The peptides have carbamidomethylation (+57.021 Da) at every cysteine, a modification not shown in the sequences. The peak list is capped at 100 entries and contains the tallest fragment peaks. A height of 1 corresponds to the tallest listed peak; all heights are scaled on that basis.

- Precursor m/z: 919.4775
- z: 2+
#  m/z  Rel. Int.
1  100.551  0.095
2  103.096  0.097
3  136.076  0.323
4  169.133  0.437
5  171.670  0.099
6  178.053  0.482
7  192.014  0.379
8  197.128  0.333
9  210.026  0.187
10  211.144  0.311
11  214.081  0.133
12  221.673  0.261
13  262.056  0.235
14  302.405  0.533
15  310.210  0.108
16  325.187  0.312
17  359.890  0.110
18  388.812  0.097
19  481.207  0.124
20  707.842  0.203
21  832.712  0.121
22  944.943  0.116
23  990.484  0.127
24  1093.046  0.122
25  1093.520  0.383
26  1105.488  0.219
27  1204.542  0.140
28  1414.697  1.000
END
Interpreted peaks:
990.484 → y9
1105.488 → y10
1204.542 → y11
1414.697 → y13
707.842 → y13++
325.187 → b4
310.210 → internal-VPL
Putative peptide: AGVPVPLVDAAIMDEQGR [highly likely]
Precursor mass error: +0.0 ppm
Explained intensity: 30%
Observed mass: 1836.940 Da
Residues the ladder does not order: A1-P4, P6-L7, A10-R18

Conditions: Digestion protease: trypsin. The experiment used Orbitrap Fusion as its mass spectrometer. Peaks come from MaxQuant's processed lists, in which most multiply charged fragments are given as 1+.